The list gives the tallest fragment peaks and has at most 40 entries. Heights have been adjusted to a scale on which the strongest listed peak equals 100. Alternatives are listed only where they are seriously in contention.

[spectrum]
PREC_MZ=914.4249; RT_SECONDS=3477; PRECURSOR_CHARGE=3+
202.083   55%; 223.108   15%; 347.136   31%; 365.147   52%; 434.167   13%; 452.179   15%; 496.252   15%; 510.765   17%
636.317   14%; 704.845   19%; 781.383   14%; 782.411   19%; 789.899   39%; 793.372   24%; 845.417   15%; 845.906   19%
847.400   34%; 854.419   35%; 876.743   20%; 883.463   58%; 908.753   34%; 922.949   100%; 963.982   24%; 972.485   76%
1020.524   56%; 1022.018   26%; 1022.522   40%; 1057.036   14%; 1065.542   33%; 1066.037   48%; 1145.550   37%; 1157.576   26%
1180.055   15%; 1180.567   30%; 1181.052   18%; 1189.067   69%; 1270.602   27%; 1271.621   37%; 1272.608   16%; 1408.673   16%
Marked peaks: b(2) = 202.083, b(3)-H2O = 347.136, b(3) = 365.147, b(4)-H2O = 434.167, b(4) = 452.179, y(4) = 496.252, y(8)²⁺ = 510.765, y(10)²⁺ = 636.317, y(11)²⁺ = 704.845, y(13)-NH3²⁺ = 781.383, y(6) = 782.411, y(13)²⁺ = 789.899, y(14)-H2O²⁺ = 845.417, y(14)-NH3²⁺ = 845.906, y(21)³⁺ = 847.400, y(14)²⁺ = 854.419, y(7) = 883.463, precursor-NH3³⁺ = 908.753, y(15)²⁺ = 922.949, y(16)²⁺ = 972.485, y(8) = 1020.524, y(17)²⁺ = 1022.018, y(17)²⁺ isotope = 1022.522, y(18)²⁺ = 1065.542, y(18)²⁺ isotope = 1066.037, y(19)²⁺ = 1145.550, y(9) = 1157.576, y(20)-H2O²⁺ = 1180.055, y(20)²⁺ = 1189.067, y(21)²⁺ = 1270.602, y(10) = 1271.621, y(11) = 1408.673
Best match: NSYSC[Carbamidomethyl]SVVHEGLHNHHTTK[Carbamidomethyl]SFSR (moderate, 70%); or something unlisted (very low, 30%)

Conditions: Protease for the digest: trypsin. MS2 spectra: HCD, acquired on Q Exactive HF.